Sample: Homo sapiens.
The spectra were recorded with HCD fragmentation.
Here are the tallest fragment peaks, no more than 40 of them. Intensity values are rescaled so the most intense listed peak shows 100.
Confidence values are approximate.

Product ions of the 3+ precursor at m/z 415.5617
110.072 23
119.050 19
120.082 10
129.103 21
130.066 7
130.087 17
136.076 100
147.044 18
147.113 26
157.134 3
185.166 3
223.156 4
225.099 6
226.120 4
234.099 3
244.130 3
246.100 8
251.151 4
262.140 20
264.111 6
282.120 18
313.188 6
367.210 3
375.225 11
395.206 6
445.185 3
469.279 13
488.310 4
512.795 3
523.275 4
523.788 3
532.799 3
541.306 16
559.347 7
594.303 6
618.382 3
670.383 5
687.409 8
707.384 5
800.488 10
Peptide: YGSHIQALLDK [secure, 99%]
Elemental formula: C56H89N15O17
Calculated monoisotopic mass: 1243.6561 Da
From protein: Catalase (CAT, P04040)
Location: 489-499
Taxon: Homo sapiens
Neutral mass: 1243.663 Da
Marked peaks:
110.072 23 H immonium
119.050 19 unknown
120.082 10 unknown
129.103 21 y1-H2O
130.066 7 unknown
130.087 17 y1-NH3
136.076 100 Y immonium
147.044 18 unknown
147.113 26 y1
157.134 3 unknown
185.166 3 unknown
223.156 4 int(HI-CO)
225.099 6 int(SH)
226.120 4 unknown
234.099 3 unknown
244.130 3 y2-H2O
246.100 8 unknown
251.151 4 int(HI)
262.140 20 y2
264.111 6 int(GSH-H2O)
282.120 18 int(GSH)
313.188 6 y8+++
367.210 3 unknown
375.225 11 y3
395.206 6 int(GSHI)
445.185 3 b4
469.279 13 y8++
488.310 4 y4
512.795 3 y9++
523.275 4 unknown
523.788 3 unknown
532.799 3 unknown
541.306 16 y10++
559.347 7 y5
594.303 6 unknown
618.382 3 unknown
670.383 5 y6-NH3
687.409 8 y6
707.384 5 unknown
800.488 10 y7